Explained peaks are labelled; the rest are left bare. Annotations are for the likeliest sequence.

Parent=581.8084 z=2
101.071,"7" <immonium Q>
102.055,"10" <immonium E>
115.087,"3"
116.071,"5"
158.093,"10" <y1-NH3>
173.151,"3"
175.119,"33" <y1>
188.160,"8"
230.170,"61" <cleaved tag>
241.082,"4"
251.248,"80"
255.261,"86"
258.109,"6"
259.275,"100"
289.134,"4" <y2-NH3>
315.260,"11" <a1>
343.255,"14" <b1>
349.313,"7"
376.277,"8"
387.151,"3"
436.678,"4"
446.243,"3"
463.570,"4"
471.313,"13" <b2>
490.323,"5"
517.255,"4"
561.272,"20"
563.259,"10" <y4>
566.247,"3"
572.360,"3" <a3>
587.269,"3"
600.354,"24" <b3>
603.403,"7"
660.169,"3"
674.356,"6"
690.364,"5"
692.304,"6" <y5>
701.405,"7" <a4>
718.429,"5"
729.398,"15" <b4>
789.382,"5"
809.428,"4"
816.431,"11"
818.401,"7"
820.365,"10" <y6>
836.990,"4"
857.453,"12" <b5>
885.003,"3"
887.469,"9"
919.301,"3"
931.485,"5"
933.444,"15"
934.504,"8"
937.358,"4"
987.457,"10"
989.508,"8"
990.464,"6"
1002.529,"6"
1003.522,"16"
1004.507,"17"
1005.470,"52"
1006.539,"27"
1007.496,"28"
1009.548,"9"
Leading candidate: (+229.16)-IQEEQMR (high, 99%)
Modifications: a TMT 6/10/11-plex tag on the N-terminus
Elemental formula: C45[13C]4H84N13[15N]O16S
Monoisotopic mass: 1161.6015 Da
Mass error: +0.6 ppm
Matched intensity: 28%
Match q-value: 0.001
Taxon: Mytilus galloprovincialis
Neutral mass: 1161.602 Da
Order not fixed by the main ion series: none

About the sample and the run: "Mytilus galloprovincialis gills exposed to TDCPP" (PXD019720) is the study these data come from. The biological source of the sample is Mytilus galloprovincialis. Conditions of this sample: run type: fraction series; material: gills; mixed conditions: control, solvent control (acetone) and TDCPP 10 µg/L at 7 and 28 days; extract: high pH reversed-phase peptide fraction; fraction: fraction 1. The sample was digested using trypsin. Data acquired on LTQ Orbitrap Elite.